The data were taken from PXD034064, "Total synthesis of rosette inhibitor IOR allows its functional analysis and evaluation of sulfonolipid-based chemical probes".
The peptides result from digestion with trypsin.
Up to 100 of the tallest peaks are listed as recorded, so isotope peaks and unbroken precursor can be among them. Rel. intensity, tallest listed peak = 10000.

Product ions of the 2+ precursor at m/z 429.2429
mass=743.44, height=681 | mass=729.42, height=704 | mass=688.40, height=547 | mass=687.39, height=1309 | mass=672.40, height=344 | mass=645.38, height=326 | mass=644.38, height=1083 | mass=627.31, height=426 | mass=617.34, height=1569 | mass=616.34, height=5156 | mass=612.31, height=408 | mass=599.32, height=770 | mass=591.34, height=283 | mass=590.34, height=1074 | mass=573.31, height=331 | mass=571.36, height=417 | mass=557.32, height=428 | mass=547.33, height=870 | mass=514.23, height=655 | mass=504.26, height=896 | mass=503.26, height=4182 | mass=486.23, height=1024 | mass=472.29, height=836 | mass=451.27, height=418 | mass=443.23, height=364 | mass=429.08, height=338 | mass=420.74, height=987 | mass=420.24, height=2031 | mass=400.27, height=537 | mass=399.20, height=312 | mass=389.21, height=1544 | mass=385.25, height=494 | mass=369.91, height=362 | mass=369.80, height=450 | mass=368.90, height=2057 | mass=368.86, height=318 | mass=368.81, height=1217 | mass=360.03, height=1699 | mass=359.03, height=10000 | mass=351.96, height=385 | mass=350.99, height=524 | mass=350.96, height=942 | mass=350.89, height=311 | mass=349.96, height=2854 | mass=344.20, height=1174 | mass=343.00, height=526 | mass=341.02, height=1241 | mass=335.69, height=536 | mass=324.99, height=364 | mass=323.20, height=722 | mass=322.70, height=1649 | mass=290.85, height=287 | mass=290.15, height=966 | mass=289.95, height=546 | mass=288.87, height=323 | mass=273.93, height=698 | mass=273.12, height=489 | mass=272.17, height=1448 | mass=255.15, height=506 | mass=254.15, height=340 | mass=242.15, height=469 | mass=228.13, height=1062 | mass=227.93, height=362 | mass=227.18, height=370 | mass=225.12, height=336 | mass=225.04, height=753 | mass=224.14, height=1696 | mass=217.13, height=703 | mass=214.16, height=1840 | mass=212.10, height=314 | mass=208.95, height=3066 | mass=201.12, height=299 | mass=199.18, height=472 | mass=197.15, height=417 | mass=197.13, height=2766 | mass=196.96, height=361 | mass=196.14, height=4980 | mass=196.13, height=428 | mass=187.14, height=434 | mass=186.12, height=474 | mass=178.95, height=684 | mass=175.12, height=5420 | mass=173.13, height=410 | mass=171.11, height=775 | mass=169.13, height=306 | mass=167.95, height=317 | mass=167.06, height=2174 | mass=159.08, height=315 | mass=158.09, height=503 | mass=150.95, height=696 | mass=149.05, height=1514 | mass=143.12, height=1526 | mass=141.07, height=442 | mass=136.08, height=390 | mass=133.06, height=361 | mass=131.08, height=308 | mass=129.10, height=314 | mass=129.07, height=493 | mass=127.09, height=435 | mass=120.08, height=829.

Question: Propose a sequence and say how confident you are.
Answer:
1. QLLNVDR: very likely

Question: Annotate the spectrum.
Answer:
  175.12 y1+
  290.15 y2+
  389.21 y3+
  503.26 y4+
  616.34 y5+
  729.42 y6+
  242.15 b2+
  158.09 y1-NH3+
  273.12 y2-NH3+
  486.23 y4-NH3+
  599.32 y5-NH3+
  224.14 b2-H2O+
  225.12 b2-NH3+
  451.27 b4-H2O+
  214.16 a2+
  420.24 precursor-H2O++
  420.74 precursor-H2O++ isotope
  504.26 y4+ isotope
  617.34 y5+ isotope

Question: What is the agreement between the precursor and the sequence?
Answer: The error is -6.3 ppm relative to the theoretical m/z of 429.2456.